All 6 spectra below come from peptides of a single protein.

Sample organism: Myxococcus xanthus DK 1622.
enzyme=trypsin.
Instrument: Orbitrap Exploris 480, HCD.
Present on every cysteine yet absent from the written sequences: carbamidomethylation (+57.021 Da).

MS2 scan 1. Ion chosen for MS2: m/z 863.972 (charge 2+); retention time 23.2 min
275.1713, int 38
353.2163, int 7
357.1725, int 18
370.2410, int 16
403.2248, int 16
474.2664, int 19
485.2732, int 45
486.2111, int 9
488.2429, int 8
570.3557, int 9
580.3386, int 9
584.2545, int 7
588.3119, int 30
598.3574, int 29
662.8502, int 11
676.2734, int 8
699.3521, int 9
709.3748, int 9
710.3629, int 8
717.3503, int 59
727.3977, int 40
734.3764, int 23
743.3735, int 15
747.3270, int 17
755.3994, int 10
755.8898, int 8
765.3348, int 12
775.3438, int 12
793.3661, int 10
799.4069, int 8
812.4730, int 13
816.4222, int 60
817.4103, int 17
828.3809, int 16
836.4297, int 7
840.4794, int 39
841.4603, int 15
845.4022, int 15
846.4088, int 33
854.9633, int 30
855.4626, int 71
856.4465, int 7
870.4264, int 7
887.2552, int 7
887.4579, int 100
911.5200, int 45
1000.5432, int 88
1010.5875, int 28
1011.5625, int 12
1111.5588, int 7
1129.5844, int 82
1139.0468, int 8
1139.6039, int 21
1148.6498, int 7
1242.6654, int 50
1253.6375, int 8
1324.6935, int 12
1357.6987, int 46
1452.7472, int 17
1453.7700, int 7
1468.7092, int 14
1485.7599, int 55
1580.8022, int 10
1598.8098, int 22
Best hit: KIQDLELAVENAQGAK
Assignment confidence: 0.99
Close rivals: none
Peak labels: 275.1713 [y3] | 353.2163 [b3-17] | 370.2410 [b3] | 403.2248 [y4] | 474.2664 [y5] | 485.2732 [b4] | 580.3386 [b5-18] | 588.3119 [y6] | 598.3574 [b5] | 662.8502 [b12^2] | 699.3521 [y7-18] | 709.3748 [b6-18] | 710.3629 [b6-17] | 717.3503 [y7] | 727.3977 [b6] | 734.3764 [y14-18^2] | 743.3735 [y14^2] | 755.3994 [b14^2] | 799.4069 [y8-17] | 816.4222 [y8] | 840.4794 [b7] | 854.9633 [parent-18^2] | 855.4626 [parent-17^2] | 870.4264 [y9-17] | 887.4579 [y9] | 911.5200 [b8] | 1000.5432 [y10] | 1010.5875 [b9] | 1111.5588 [y11-18] | 1129.5844 [y11] | 1242.6654 [y12] | 1324.6935 [b12] | 1357.6987 [y13] | 1452.7472 [b13] | 1468.7092 [y14-17] | 1485.7599 [y14] | 1580.8022 [b15] | 1598.8098 [y15]

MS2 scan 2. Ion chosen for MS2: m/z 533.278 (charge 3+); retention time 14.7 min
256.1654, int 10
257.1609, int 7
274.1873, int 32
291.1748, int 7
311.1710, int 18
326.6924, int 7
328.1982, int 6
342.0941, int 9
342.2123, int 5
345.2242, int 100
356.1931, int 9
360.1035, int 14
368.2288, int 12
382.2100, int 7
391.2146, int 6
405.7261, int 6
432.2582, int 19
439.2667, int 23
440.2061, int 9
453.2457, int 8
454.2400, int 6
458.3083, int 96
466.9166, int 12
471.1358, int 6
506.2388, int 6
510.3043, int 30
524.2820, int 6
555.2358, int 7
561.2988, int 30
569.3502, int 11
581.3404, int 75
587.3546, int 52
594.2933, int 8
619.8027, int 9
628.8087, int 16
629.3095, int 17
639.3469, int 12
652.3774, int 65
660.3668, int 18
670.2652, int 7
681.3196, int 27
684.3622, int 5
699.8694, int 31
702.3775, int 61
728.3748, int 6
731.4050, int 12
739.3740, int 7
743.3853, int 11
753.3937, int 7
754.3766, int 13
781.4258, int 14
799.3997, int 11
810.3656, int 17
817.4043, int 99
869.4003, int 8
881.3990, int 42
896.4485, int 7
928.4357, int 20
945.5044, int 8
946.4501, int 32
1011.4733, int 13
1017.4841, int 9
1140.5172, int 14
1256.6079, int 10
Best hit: AAAKPAAAEDDELAVR
Assignment confidence: 0.99
Close rivals: none
Peak labels: 257.1609 [y2-17] | 274.1873 [y2] | 291.1748 [b7^2] | 311.1710 [internal PAAA] | 326.6924 [b8^2] | 328.1982 [y3-17] | 342.0941 [internal EDD-18] | 342.2123 [b4] | 345.2242 [y3] | 360.1035 [internal EDD] | 368.2288 [internal AAKP] | 382.2100 [b9-18^2] | 391.2146 [b9^2] | 439.2667 [b5] | 458.3083 [y4] | 506.2388 [b11^2] | 510.3043 [b6] | 581.3404 [b7] | 587.3546 [y5] | 619.8027 [y12-18^2] | 628.8087 [y12^2] | 629.3095 [y12^2 13C] | 652.3774 [b8] | 684.3622 [y6-18] | 702.3775 [y6] | 728.3748 [y14^2] | 781.4258 [b9] | 799.3997 [y7-18] | 817.4043 [y7] | 896.4485 [b10] | 928.4357 [y8-18] | 946.4501 [y8] | 1011.4733 [b11] | 1017.4841 [y9] | 1140.5172 [b12] | 1256.6079 [y12]
Looks chimeric with: ALAESGGDFAK, charge 2, m/z 533.26; its peaks: 256.1654 [b3] | 681.3196 [y7] | 810.3656 [y8] | 881.3990 [y9]

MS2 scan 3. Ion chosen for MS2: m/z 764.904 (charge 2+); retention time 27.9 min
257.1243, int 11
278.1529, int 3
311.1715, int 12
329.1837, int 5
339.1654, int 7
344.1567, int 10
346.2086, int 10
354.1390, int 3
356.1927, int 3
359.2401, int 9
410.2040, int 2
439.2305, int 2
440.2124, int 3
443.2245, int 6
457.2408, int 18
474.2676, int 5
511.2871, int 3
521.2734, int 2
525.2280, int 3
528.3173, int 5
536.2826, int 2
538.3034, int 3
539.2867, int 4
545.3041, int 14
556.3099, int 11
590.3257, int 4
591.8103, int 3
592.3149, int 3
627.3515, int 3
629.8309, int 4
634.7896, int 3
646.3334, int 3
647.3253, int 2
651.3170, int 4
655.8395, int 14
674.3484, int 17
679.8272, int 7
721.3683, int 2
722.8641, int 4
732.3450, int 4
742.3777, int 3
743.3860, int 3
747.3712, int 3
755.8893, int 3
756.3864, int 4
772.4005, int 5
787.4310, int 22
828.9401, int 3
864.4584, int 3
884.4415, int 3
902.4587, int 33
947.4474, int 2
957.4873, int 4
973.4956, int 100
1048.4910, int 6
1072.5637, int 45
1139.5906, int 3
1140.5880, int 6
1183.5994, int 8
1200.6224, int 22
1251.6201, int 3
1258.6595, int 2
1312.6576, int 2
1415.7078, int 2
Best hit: LSQQVADLEADLAR
Assignment confidence: 0.99
Close rivals: none
Peak labels: 257.1243 [internal QQ] | 311.1715 [b3-18] | 329.1837 [b3] | 344.1567 [internal SQQ] | 356.1927 [internal QQV] | 359.2401 [y3] | 439.2305 [b4-18] | 440.2124 [b4-17] | 443.2245 [y8-17^2] | 457.2408 [b4] | 474.2676 [y4] | 528.3173 [a5] | 538.3034 [b5-18] | 539.2867 [b5-17] | 545.3041 [y5] | 556.3099 [b5] | 591.8103 [y11-18^2] | 592.3149 [y11-18^2 13C] | 627.3515 [b6] | 655.8395 [y12-18^2] | 674.3484 [y6] | 742.3777 [b7] | 756.3864 [parent-17^2] | 787.4310 [y7] | 884.4415 [y8-18] | 902.4587 [y8] | 973.4956 [y9] | 1072.5637 [y10] | 1183.5994 [y11-17] | 1200.6224 [y11] | 1415.7078 [y13]

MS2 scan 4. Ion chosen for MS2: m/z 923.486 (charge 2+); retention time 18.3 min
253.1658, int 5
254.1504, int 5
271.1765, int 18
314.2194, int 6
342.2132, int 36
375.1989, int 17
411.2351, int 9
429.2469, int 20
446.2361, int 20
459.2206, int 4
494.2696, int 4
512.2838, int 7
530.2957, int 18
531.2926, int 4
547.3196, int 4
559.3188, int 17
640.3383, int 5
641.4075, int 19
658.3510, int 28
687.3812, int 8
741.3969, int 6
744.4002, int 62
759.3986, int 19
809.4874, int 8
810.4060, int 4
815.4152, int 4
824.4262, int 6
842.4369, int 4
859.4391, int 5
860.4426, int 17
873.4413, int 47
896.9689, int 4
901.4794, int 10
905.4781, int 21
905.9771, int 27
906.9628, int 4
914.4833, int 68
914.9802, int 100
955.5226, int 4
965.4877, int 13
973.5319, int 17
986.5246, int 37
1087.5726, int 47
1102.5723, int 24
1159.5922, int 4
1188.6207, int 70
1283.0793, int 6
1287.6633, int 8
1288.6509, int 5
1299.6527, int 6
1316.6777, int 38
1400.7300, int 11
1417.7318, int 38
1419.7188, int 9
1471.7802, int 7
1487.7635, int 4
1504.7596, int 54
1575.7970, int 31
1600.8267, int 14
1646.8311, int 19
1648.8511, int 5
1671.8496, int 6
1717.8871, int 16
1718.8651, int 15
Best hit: KAAASTQTTLEGQLAEAR
Assignment confidence: 0.99
Close rivals: none
Peak labels: 253.1658 [b3-18] | 254.1504 [b3-17] | 271.1765 [b3] | 314.2194 [a4] | 342.2132 [b4] | 375.1989 [y3] | 411.2351 [b5-18] | 429.2469 [b5] | 446.2361 [y4] | 512.2838 [b6-18] | 530.2957 [b6] | 559.3188 [y5] | 640.3383 [b7-18] | 658.3510 [b7] | 687.3812 [y6] | 741.3969 [b8-18] | 744.4002 [y7] | 759.3986 [b8] | 815.4152 [y16-17^2] | 842.4369 [b9-18] | 859.4391 [y17^2] | 860.4426 [b9] | 873.4413 [y8] | 914.4833 [parent-18^2] | 914.9802 [parent-17^2] | 955.5226 [b10-18] | 973.5319 [b10] | 986.5246 [y9] | 1087.5726 [y10] | 1102.5723 [b11] | 1159.5922 [b12] | 1188.6207 [y11] | 1287.6633 [b13] | 1299.6527 [y12-17] | 1316.6777 [y12] | 1400.7300 [b14] | 1417.7318 [y13] | 1471.7802 [b15] | 1504.7596 [y14] | 1575.7970 [y15] | 1600.8267 [b16] | 1646.8311 [y16] | 1671.8496 [b17] | 1717.8871 [y17]

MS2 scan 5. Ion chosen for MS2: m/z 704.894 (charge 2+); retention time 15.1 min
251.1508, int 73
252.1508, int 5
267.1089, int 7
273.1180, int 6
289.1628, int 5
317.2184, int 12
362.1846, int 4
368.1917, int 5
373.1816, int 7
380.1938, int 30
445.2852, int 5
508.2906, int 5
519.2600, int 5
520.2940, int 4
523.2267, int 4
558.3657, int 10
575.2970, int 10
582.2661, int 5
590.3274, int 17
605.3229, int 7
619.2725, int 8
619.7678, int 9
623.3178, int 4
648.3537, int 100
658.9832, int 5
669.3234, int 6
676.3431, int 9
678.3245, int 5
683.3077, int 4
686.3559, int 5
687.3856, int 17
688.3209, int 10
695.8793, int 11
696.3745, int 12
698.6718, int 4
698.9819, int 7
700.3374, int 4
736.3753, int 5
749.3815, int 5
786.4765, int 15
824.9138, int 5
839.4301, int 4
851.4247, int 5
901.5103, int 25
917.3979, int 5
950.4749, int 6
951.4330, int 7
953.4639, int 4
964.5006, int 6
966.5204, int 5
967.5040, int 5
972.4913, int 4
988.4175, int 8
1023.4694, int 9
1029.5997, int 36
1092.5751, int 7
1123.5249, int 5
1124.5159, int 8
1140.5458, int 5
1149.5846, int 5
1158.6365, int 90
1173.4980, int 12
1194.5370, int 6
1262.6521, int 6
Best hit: IHEKDVELQGLK
Assignment confidence: 0.99
Close rivals: none
Peak labels: 251.1508 [b2] | 267.1089 [internal HE] | 317.2184 [y3] | 362.1846 [b3-18] | 380.1938 [b3] | 445.2852 [y4] | 508.2906 [b4] | 558.3657 [y5] | 575.2970 [b10^2] | 623.3178 [b5] | 648.3537 [y11^2] | 695.8793 [parent-18^2] | 696.3745 [parent-17^2] | 786.4765 [y7] | 851.4247 [b7] | 901.5103 [y8] | 964.5006 [b8] | 1029.5997 [y9] | 1092.5751 [b9] | 1149.5846 [b10] | 1158.6365 [y10]

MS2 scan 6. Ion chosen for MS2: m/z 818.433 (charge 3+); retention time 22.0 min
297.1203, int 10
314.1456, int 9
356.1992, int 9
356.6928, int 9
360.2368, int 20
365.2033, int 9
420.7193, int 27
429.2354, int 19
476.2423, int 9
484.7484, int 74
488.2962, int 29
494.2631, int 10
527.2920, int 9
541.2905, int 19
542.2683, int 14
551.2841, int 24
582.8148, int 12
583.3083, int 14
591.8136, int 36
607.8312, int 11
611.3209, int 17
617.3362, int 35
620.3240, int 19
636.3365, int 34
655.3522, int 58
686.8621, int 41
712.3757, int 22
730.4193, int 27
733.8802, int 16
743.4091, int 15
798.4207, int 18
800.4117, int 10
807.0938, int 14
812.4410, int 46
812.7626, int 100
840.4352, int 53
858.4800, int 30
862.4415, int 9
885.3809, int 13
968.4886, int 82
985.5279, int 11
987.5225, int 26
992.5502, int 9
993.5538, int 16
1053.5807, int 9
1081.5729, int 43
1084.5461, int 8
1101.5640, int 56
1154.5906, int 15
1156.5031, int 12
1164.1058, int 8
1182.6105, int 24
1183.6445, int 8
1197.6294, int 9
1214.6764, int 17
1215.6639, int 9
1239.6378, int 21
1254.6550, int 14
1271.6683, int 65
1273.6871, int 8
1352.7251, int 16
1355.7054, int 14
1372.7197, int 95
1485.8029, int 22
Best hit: RQAEGLGQQITGLNEQLEQGRK
Assignment confidence: 0.99
Close rivals: none
Peak labels: 314.1456 [internal GQQ] | 356.1992 [b3] | 356.6928 [b7^2] | 360.2368 [y3] | 420.7193 [b8^2] | 476.2423 [b9-17^2] | 484.7484 [b9^2] | 488.2962 [y4] | 494.2631 [y8^2] | 541.2905 [b10^2] | 542.2683 [b5] | 551.2841 [y9^2] | 582.8148 [b11-18^2] | 583.3083 [b11-17^2] | 591.8136 [b11^2] | 607.8312 [y10^2] | 611.3209 [b12-18^2] | 617.3362 [y5] | 620.3240 [b12^2] | 636.3365 [y11^2] | 655.3522 [b6] | 686.8621 [y12^2] | 712.3757 [b7] | 730.4193 [y6] | 733.8802 [b14^2] | 743.4091 [y13^2] | 812.4410 [a8] | 812.7626 [parent-17^3] | 840.4352 [b8] | 858.4800 [y7] | 862.4415 [b16^2] | 968.4886 [b9] | 987.5225 [y8] | 1053.5807 [a10] | 1081.5729 [b10] | 1084.5461 [y9-17] | 1101.5640 [y9] | 1182.6105 [b11] | 1197.6294 [y10-17] | 1239.6378 [b12] | 1254.6550 [y11-17] | 1271.6683 [y11] | 1352.7251 [b13] | 1355.7054 [y12-17] | 1372.7197 [y12] | 1485.8029 [y13]

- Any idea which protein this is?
  Adventurous-gliding motility protein Z (aglZ, Q1D823).

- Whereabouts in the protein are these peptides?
  IHEKDVELQGLK (251-262), LSQQVADLEADLAR (460-473), KAAASTQTTLEGQLAEAR (928-945), RQAEGLGQQITGLNEQLEQGRK (1063-1084), KIQDLELAVENAQGAK (1184-1199), AAAKPAAAEDDELAVR (1301-1316).

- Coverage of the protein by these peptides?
  The peptides include 98 of the 1395 residues of the protein (7%).